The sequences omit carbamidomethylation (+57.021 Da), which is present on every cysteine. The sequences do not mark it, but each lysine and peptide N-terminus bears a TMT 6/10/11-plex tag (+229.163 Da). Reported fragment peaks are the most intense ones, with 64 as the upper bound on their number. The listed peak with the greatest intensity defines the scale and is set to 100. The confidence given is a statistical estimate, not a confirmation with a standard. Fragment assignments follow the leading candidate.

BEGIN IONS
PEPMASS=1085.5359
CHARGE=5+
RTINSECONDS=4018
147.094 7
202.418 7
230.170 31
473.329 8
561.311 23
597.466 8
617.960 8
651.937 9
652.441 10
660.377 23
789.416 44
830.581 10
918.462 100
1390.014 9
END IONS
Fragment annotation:
473.329	y2 +PK
830.581	y3 +K
651.937	y5²⁺ +KD
561.311	b3 +TET
660.377	b4 +V
789.416	b5 +E
918.462	b6 +E
230.170	intact tag
652.441	y5²⁺ M+1
Best candidate: TETVEEPIEDEAEAEKEEATEDEAEVEEEEEDKDKPK [toss-up, 60%]
Observed mass: 5422.643 Da

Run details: The material is from Danio rerio. Conditions of this sample: material: liver; time: 21 days exposure. The proteins underwent trypsin digestion. The experiment used Q Exactive as its mass spectrometer.